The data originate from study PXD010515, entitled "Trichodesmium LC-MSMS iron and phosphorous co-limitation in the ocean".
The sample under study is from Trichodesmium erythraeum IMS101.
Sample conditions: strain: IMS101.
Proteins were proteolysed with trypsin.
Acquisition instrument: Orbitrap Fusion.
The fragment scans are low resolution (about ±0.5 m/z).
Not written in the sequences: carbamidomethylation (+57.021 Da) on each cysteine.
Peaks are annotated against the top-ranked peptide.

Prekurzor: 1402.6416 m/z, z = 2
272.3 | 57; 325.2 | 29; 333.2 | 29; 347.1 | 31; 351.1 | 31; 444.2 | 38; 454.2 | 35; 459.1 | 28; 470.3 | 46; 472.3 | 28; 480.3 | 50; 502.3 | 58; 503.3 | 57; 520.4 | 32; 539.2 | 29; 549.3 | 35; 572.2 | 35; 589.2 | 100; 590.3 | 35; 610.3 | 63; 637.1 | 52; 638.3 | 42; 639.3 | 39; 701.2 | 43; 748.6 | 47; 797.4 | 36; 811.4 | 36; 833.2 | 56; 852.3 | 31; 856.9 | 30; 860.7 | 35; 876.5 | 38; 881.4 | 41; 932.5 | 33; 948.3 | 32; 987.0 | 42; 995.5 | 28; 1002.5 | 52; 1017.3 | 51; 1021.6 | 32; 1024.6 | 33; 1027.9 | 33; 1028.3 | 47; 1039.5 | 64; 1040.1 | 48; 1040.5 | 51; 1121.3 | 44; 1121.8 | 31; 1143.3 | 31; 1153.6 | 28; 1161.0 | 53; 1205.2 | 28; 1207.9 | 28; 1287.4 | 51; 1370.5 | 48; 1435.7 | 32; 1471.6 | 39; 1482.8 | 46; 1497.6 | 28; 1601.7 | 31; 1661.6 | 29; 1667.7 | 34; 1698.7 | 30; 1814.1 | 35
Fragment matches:
y5: 589.2
y7: 881.4
y8: 1028.3
y9: 1143.3
y11: 1287.4
b6: 701.2
b12: 1370.5
b15: 1661.6
y5 isotope: 590.3
Shortlist:
1) IEANCIIQDSLLM[Oxidation]GSDFYESPTER, strong, 90%
Mods: oxidation on M13
Mass error: +0.2 ppm
Backbone bonds with an ion: 7 of 23
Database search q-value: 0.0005
Taxon: Trichodesmium erythraeum
Measured neutral mass: 2803.269 Da
Order not fixed by the main ion series: I1-I6, I7-L12, G14-S15, Y18-E19, S20-R24